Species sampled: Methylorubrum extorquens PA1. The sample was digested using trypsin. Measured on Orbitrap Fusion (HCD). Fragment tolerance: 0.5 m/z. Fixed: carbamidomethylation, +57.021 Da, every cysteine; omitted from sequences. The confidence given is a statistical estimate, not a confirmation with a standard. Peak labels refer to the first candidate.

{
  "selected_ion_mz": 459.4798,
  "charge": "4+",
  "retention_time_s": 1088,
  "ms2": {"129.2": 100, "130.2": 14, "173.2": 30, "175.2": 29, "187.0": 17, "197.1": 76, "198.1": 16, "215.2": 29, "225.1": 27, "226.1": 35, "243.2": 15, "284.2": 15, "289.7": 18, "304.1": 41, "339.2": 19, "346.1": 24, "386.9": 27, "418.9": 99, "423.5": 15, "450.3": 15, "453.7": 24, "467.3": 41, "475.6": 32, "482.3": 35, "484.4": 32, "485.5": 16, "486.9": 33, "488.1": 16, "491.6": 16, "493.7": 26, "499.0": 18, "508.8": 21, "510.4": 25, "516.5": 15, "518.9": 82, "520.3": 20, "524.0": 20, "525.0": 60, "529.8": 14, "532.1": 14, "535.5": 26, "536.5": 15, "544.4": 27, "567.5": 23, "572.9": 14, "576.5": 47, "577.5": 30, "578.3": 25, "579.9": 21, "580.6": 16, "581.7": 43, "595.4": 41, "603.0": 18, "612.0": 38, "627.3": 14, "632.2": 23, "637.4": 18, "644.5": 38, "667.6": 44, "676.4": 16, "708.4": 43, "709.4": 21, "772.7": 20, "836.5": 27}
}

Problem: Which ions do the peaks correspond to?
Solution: 175.2 [y1] | 304.1 [y2] | 708.4 [y5] | 836.5 [y6] | 418.9 [y6^2+] | 475.6 [y7^2+] | 518.9 [y8^2+] | 576.5 [y9^2+] | 612.0 [y10^2+] | 243.2 [b2] | 225.1 [b2-H2O] | 339.2 [b3-H2O] | 595.4 [b5-H2O] | 215.2 [a2] | 709.4 [y5 isotope]

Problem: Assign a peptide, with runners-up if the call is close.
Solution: ELNKQADSIKQM[Oxidation]EER, high, 99%

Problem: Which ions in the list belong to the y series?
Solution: y1, y2, y5, y6, y7, y8, y9 and y10.

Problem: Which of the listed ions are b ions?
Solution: b2.